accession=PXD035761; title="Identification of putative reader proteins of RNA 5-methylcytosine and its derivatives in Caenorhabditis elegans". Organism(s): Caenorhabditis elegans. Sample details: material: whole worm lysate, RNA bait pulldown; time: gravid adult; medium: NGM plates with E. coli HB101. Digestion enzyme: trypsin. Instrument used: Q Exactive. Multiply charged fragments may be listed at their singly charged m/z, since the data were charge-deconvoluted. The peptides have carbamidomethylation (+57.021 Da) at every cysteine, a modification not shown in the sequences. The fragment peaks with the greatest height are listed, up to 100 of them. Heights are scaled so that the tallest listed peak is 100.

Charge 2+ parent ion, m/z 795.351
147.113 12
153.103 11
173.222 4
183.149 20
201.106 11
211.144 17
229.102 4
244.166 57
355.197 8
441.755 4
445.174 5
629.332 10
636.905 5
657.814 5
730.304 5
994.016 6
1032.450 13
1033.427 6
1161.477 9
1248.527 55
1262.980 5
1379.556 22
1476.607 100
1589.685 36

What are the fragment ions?
147.11  y1 +K
244.17  y2 +P
1032.45  y8
1161.48  y9 +E
1379.56  y11 +MS
1476.61  y12 +P
211.14  b2 +LP
355.20  y3-NH3
183.15  a2
1589.69  precursor
201.11  PM-CO internal
229.10  PM internal
445.17  PMSE internal

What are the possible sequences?
LPMSECQDQEQPK
Confidence in the match: 99%
Alternatives: none found

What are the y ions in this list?
y1, y2, y8, y9, y11 and y12.

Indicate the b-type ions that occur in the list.
b2.

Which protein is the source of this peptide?
Protein madd-4 (madd-4, P90884), residues 415 to 427.

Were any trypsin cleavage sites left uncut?
None were missed.